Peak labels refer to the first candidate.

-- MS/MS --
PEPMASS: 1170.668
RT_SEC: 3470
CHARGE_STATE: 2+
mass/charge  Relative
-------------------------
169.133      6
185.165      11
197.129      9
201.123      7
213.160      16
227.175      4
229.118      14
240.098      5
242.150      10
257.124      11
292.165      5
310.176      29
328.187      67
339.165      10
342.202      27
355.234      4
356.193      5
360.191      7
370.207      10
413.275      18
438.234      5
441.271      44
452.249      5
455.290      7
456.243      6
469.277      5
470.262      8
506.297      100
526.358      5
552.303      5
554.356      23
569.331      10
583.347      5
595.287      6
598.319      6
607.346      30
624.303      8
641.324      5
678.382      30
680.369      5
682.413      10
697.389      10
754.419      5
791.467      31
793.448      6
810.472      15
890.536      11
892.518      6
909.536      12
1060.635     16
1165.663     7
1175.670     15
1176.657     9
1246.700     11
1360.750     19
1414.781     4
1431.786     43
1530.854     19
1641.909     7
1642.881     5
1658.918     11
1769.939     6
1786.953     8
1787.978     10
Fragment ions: 169.133 (internal PV-CO), 185.165 (a2), 197.129 (internal PV), 201.123 (internal ID-CO), 213.160 (b2), 227.175 (internal LL), 229.118 (internal ID), 242.150 (internal LQ), 257.124 (internal QQ), 292.165 (y2-H2O), 310.176 (y2), 328.187 (b3), 342.202 (internal IDL), 355.234 (internal LLQ), 356.193 (internal QQV), 360.191 (internal PVY), 370.207 (internal LQQ), 413.275 (a4), 441.271 (b4), 455.290 (internal IDLL), 469.277 (internal LQQV), 470.262 (internal DLLQ), 506.297 (y4), 526.358 (a5), 554.356 (b5), 607.346 (y5), 678.382 (y6), 682.413 (b6), 791.467 (y7), 793.448 (b7-NH3), 810.472 (b7), 890.536 (y8), 892.518 (b8-NH3), 909.536 (b8), 1060.635 (y10), 1165.663 (b11), 1175.670 (y11), 1246.700 (y12), 1360.750 (y13), 1431.786 (y14), 1530.854 (y15), 1658.918 (y16), 1769.939 (y17-NH3), 1786.953 (y17)
Suggested sequence: VIDLLQQVANADGLVIATPVYK - 99%
Monoisotopic mass: 2339.3100 Da
Matched intensity: 85%
Bond coverage: 17 of 21
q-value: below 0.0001
Order not shown by the fragments: V1-I2, G13-L14, P19-V20, Y21-K22

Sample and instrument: Proteolytic enzyme: trypsin. The instrument was Q Exactive.